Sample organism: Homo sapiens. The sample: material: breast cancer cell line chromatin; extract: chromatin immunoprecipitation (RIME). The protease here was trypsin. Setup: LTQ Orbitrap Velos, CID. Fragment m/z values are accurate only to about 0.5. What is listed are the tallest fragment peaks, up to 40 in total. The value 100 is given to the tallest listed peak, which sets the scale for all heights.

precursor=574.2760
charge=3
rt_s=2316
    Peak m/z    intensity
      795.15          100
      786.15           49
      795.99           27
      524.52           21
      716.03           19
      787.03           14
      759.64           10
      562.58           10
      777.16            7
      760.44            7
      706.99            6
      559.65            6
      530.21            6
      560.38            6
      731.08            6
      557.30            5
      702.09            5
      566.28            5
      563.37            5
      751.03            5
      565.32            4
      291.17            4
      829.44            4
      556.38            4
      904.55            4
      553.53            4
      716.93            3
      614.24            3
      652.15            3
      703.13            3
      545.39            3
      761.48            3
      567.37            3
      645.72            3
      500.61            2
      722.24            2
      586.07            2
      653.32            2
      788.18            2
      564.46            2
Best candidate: NGFIQSLKDDPSQSAN (0.99)
PTMs: none
Chemical formula: C72H113N21O28
Theoretical neutral mass: 1719.8064 Da
Share of listed intensity explained: 50%
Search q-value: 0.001
Protein: Immunoglobulin G-binding protein A (spa, P38507)
Termini: one end was not made by the enzyme
Order not fixed by the main ion series: N1-F3, I4-Q5, S6-Q13
Assigned peaks: 702.09 = y13^2, 560.38 = b5, 716.03 = b13^2, 759.64 = b14^2, 795.15 = b15^2, 786.15 = b15-18^2